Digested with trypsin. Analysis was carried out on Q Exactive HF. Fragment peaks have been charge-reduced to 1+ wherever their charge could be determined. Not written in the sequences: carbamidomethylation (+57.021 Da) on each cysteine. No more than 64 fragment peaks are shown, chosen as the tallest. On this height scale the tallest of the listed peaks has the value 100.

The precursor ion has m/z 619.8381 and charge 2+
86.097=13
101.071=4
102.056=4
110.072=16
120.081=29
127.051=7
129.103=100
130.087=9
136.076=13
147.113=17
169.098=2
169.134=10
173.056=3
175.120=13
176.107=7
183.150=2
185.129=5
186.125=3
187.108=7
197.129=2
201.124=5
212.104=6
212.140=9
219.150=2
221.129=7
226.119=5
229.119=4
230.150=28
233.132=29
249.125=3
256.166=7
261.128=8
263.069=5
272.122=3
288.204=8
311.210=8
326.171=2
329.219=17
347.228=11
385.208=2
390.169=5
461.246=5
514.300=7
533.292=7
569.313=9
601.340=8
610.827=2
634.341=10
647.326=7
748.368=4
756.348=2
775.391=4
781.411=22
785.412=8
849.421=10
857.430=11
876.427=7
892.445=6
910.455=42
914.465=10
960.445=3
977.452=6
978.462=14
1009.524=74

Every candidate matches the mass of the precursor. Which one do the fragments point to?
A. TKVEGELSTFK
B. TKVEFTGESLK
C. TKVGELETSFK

B
Looking at matched b and y ions, we get 7 for A, 11 for B and 6 for C.

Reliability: 0.99
Identified fragments:
y_1: 147.113
y_3: 347.228
y_5: 533.292
y_6: 634.341
y_7: 781.411
y_8: 910.455
y_9: 1009.524
y_10++: 569.313
b_2: 230.150
b_3: 329.219
b_8: 892.445
y_1-H2O: 129.103
y_1-NH3: 130.087
b_2-H2O: 212.140
b_3-H2O: 311.210
prec-H2O++: 610.827
int(SL): 201.124
int(FT-CO): 221.129
int(VE): 229.119
int(FT): 249.125
imm L/I: 86.097
imm E: 102.056
imm F: 120.081